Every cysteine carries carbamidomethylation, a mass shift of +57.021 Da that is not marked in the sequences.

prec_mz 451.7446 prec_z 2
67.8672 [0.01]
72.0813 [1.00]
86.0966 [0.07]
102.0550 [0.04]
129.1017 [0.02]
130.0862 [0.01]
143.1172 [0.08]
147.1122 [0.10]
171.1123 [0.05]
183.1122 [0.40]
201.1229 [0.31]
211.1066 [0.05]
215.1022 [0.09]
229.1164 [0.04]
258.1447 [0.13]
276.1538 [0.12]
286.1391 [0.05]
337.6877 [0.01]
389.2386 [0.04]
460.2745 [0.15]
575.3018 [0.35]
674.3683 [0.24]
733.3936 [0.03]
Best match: EVVDAIEK - secure, 99%
Modifications: none
Molecular formula: C39H67N9O15
Calculated monoisotopic mass: 901.4757 Da
Mass error: -1.1 ppm
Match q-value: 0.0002
Protein: Peptidyl-prolyl cis-trans isomerase (ppiB, Q88IU6)
Position in protein: 133-140
Protein's organism: Pseudomonas putida
Observed mass: 901.475 Da
Order taken from the database: E1-V2
Explained peaks:
147.11: y1
276.15: y2
389.24: y3
460.27: y4
575.30: y5
674.37: y6
337.69: y6^2
229.12: b2
129.10: y1-H2O
130.09: y1-NH3
258.14: y2-H2O
211.11: b2-H2O
102.06: a1
201.12: a2
215.10: internal VD
286.14: internal VDA
72.08: V immonium
86.10: L/I immonium

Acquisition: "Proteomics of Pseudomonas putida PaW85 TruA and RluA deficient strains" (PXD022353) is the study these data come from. Organism of origin: Pseudomonas putida KT2440. Sample conditions: strain: PaW85 (KT2440 isogenic); material: whole cells; genotype: wild type; medium: M9 glucose + casamino acids; time: mid-log phase. The digest was prepared with trypsin. Data were collected on LTQ Orbitrap XL.